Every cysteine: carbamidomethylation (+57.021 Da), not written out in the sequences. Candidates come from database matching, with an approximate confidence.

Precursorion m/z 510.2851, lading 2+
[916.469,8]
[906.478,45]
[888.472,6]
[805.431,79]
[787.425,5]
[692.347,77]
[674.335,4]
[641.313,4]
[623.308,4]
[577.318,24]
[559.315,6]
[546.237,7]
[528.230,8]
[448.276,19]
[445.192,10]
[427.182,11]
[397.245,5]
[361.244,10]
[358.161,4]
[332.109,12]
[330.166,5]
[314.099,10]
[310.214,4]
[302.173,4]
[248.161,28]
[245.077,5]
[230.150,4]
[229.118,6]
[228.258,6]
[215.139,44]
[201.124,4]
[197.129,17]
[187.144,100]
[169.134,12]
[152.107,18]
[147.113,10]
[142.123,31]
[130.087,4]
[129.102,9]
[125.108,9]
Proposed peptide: LTIDESLTK
Match probability: 99%
Mods: none
Molecular formula: C44H78N10O17
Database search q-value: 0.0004
Marked peaks: 129.102 (y1-H2O); 130.087 (y1-NH3); 147.113 (y1); 187.144 (a2); 197.129 (b2-H2O); 201.124 (int. SL); 215.139 (b2); 229.118 (int. ID); 230.150 (y2-H2O); 245.077 (int. DE); 248.161 (y2); 302.173 (int. SLT); 310.214 (b3-H2O); 314.099 (int. DES-H2O); 330.166 (int. TID); 332.109 (int. DES); 358.161 (int. IDE); 361.244 (y3); 445.192 (int. IDES); 448.276 (y4); 577.318 (y5); 641.313 (b6-H2O); 674.335 (y6-H2O); 692.347 (y6); 787.425 (y7-H2O); 805.431 (y7); 888.472 (y8-H2O); 906.478 (y8)

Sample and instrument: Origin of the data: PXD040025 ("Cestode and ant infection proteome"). The sample was prepared from Temnothorax nylanderi. The enzyme used for digestion was trypsin. MS2 spectra: HCD, acquired on Q Exactive HF.